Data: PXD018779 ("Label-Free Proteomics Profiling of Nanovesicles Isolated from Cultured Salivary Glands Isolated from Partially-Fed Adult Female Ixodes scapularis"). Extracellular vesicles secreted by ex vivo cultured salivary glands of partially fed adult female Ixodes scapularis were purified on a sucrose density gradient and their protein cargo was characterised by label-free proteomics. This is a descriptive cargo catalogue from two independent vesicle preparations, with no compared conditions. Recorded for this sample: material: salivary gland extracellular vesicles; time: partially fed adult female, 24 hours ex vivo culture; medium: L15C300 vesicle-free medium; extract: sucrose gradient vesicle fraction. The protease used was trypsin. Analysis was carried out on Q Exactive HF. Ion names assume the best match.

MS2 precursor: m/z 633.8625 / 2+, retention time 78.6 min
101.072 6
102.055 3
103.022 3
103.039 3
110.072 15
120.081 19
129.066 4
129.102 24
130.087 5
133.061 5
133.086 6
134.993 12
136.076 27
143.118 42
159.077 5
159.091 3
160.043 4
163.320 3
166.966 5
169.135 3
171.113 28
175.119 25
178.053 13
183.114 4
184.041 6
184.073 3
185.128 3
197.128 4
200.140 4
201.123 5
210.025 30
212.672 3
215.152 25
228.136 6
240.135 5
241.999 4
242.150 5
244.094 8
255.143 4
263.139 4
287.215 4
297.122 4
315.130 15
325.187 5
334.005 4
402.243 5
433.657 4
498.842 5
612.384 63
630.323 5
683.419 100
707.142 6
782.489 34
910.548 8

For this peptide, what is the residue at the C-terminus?
Arginine (R).

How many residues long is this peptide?
Length: 12 residues.

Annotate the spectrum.
683.42 y6+; 612.38 y5+; 143.12 a2+; 782.49 y7+; 171.11 b2+; 175.12 y1+; 315.13 int(ADQ); 910.55 y8+; 244.09 int(DQ); 228.14 int(QV); 101.07 imm. Q; 242.15 b3+; 402.24 y3+; 325.19 int(PLN); 200.14 int(QV-CO)

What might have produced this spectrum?
AVADQVAPLNIR (secure, 99%)